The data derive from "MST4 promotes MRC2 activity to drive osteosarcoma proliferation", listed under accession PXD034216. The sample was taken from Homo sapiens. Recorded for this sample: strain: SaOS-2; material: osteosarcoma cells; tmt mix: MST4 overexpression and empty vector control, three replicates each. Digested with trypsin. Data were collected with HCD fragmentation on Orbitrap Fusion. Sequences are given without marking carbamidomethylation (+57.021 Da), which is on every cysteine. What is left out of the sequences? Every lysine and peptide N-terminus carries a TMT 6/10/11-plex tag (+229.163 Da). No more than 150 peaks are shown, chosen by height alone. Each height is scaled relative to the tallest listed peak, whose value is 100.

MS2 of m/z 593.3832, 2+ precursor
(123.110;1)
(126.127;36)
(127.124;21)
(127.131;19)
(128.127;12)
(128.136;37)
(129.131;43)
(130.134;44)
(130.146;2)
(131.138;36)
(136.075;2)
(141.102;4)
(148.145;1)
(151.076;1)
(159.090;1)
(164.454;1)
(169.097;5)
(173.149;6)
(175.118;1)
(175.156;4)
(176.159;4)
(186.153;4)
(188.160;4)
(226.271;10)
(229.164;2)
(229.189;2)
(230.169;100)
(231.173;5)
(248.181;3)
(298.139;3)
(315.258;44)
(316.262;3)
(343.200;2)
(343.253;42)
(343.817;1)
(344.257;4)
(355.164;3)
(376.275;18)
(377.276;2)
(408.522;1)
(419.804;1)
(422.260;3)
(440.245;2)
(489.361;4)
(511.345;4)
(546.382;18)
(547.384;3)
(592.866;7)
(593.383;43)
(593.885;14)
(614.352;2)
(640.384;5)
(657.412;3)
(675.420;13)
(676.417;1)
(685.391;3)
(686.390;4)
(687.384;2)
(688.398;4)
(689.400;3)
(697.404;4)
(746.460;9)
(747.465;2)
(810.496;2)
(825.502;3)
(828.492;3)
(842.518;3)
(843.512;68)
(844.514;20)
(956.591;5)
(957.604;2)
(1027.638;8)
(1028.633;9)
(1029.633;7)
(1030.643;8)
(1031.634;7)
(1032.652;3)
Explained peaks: 376.275 [y1], 489.361 [y2], 546.382 [y3], 675.420 [y4], 746.460 [y5], 843.512 [y6], 422.260 [y6(2+)], 343.253 [b1], 511.345 [b3], 640.384 [b4], 697.404 [b5], 810.496 [b6], 657.412 [y4-18], 825.502 [y6-18], 315.258 [a1], 593.383 [p(2+)], 141.102 [int(PA-28)], 169.097 [int(PA)], 298.139 [int(PAE)], 230.169 [whole tag], 126.127 [reporter], 127.124 [reporter], 127.131 [reporter], 128.127 [reporter], 128.136 [reporter], 129.131 [reporter], 130.134 [reporter], 130.146 [reporter], 131.138 [reporter], 231.173 [whole tag+i], 316.262 [a1+i], 344.257 [b1+i], 377.276 [y1+i], 547.384 [y3+i], 593.885 [p(2+)+i], 676.417 [y4+i], 747.465 [y5+i], 844.514 [y6+i]
Peptide candidates:
1. LPAEGLK (prob. 0.70)
2. IPAEGIK (prob. 0.30)
Mass alone cannot separate the I and L versions.